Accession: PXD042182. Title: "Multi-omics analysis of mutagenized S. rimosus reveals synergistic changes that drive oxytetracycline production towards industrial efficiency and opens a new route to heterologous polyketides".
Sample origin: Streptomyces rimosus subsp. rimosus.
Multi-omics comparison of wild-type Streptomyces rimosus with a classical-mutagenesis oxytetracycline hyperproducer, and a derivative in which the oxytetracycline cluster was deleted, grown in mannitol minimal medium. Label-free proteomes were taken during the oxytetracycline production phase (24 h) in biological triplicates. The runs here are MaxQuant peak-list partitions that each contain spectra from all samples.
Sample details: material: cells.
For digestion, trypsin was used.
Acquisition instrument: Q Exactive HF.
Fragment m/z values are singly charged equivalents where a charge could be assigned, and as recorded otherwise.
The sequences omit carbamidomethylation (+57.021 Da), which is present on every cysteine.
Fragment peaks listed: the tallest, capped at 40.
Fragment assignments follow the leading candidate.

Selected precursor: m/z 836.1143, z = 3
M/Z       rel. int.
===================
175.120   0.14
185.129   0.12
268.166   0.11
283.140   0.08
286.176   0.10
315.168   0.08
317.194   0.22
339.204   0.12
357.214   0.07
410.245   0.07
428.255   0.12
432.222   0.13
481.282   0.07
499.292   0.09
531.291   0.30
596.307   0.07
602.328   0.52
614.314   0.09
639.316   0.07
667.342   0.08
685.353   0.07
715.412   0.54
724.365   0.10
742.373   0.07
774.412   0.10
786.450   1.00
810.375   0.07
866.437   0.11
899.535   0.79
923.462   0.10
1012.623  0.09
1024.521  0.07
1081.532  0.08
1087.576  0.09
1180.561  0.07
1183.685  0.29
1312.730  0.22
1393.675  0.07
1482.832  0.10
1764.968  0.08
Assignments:
- 175.120: y1 +R
- 317.194: y3 +AA
- 432.222: y4 +D
- 531.291: y5 +V
- 602.328: y6 +A
- 715.412: y7 +L
- 786.450: y8 +A
- 899.535: y9 +L
- 1012.623: y10 +L
- 1183.685: y12 +GN
- 1312.730: y13 +E
- 1482.832: y15 +GL
- 1764.968: y18 +PGQ
- 185.129: b2 +AL
- 286.176: b3 +T
- 357.214: b4 +A
- 428.255: b5 +A
- 499.292: b6 +A
- 614.314: b7 +D
- 685.353: b8 +A
- 742.373: b9 +G
- 1081.532: b13
- 268.166: b3-H2O
- 339.204: b4-H2O
- 410.245: b5-H2O
- 481.282: b6-H2O
- 596.307: b7-H2O
- 667.342: b8-H2O
- 724.365: b9-H2O
- 283.140: int. PGQ
- 315.168: int. TAAA
Sequences that fit:
1. ALTAAADAGPGQGLEGNLLALAVDAAR (confidence 99%)
PTMs: none; Mass error: +0.9 ppm; Matched intensity: 89%; Residues whose order the peaks leave open: A1-L2, P10-Q12, G16-N17